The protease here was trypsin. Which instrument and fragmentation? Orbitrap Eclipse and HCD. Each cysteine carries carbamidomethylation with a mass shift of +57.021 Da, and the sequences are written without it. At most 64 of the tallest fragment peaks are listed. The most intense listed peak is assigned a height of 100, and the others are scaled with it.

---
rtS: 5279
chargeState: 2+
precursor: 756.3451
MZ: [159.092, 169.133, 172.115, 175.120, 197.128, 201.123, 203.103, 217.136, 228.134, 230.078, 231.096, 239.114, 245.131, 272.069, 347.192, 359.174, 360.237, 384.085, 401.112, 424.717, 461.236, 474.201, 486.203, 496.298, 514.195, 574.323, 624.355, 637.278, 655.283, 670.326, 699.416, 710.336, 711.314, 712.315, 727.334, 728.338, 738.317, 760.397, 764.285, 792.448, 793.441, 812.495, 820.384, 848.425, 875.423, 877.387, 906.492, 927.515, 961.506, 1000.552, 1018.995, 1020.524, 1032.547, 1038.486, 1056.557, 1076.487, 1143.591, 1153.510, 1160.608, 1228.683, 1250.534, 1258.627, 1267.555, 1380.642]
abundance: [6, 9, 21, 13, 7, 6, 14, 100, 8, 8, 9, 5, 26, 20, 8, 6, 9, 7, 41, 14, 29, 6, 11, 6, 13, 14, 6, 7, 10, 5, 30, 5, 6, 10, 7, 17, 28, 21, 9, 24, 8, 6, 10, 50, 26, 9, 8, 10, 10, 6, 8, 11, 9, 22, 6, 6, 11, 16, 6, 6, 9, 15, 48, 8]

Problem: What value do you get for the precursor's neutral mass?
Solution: Applying (m/z − 1.00728) × 2 yields 1510.676 Da.

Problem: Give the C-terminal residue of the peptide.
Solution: That is lysine (K).

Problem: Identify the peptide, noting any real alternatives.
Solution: {"MLNDYDWINAEK": "firm"}

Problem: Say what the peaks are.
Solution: 347.192 [y3]; 461.236 [y4]; 574.323 [y5]; 760.397 [y6]; 875.423 [y7]; 1038.486 [y8]; 1153.510 [y9]; 1267.555 [y10]; 1380.642 [y11]; 245.131 [b2]; 359.174 [b3]; 474.201 [b4]; 1250.534 [y10-NH3]; 217.136 [a2]; 159.092 [W immonium]

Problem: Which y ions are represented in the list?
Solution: y3, y4, y5, y6, y7, y8, y9, y10 and y11.

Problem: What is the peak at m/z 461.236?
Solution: Identity of m/z 461.236: y4 - the last 4 residues (NAEK), charge 1+.